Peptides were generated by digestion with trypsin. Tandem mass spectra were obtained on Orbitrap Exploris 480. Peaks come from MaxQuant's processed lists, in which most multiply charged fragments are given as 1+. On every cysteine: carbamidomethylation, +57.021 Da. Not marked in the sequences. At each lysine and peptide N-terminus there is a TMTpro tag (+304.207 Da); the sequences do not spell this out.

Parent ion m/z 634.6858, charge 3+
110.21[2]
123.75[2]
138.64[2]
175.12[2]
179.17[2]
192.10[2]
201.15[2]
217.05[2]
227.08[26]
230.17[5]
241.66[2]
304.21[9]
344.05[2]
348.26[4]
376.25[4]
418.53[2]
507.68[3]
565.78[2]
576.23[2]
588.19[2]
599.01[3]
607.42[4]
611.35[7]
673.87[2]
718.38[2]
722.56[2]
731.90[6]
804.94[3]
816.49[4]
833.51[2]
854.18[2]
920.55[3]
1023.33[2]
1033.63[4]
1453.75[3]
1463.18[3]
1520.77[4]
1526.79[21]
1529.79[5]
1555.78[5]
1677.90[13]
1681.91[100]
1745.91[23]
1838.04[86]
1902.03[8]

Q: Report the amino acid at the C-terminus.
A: Arginine, R.

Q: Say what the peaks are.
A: y11 (1526.79) | y2^2 (304.21) | p (1902.03) | y8^2 (611.35) | b1 (376.25) | y6 (1033.63) | y4-NH3 (816.49) | a1 (348.26) | y2 (607.42) | y5 (920.55) | y1 (175.12) | y4 (833.51)

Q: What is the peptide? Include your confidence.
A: AAM(ox)SGMLSPEKR (highly likely, 85%); AAMSGM(ox)LSPEKR (less likely, 10%)

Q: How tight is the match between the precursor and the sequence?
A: Error -0.2 ppm vs. calculated m/z 634.6859.

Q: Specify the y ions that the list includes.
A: y1, y2, y4, y5, y6, y8 and y11.

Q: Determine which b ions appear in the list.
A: b1.

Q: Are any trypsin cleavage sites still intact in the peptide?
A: 1 in total, after K11.